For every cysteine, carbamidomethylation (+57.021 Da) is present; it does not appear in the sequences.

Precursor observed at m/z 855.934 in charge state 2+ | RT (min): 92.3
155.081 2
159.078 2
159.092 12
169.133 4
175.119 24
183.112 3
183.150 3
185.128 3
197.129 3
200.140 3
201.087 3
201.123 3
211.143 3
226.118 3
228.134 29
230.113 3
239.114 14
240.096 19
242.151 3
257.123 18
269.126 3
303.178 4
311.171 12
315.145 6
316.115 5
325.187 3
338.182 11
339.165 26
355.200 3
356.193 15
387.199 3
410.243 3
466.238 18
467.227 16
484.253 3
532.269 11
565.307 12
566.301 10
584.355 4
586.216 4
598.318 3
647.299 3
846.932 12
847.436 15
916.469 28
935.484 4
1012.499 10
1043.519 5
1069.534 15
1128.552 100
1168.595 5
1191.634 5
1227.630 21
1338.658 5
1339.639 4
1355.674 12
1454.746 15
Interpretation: QQVQVPDGLVDEVER
Confidence in the match: 99%
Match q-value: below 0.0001
Order not shown by the fragments: P6-D7, G8-V10, E12-E14
Annotation:
169.133,int VP-CO
175.119,y_1+
197.129,int VP
200.140,int QV-CO
228.134,int QV
239.114,b_2-H2O+
240.096,b_2-NH3+
257.123,b_2+
325.187,int QVP
338.182,b_3-H2O+
339.165,b_3-NH3+
356.193,b_3+
466.238,b_4-H2O+
467.227,b_4-NH3+
484.253,b_4+
532.269,y_4+
565.307,b_5-H2O+
566.301,b_5-NH3+
647.299,y_5+
846.932,precursor-H2O++
847.436,precursor-NH3++
916.469,y_8+
1128.552,y_10+
1227.630,y_11+
1338.658,y_12-NH3+
1355.674,y_12+
1454.746,y_13+

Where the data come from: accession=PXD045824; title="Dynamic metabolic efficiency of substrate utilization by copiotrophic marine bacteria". The study's record names Alteromonas macleodii and Ruegeria pomeroyi DSS-3. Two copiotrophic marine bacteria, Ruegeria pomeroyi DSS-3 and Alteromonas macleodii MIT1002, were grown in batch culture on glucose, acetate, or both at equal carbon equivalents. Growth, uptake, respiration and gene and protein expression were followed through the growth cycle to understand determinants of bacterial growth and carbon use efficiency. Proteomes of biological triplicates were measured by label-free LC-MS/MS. Sample conditions: strain: DSS-3; material: cells; medium: acetate. The digestion used trypsin. The mass spectrometer was Orbitrap Fusion.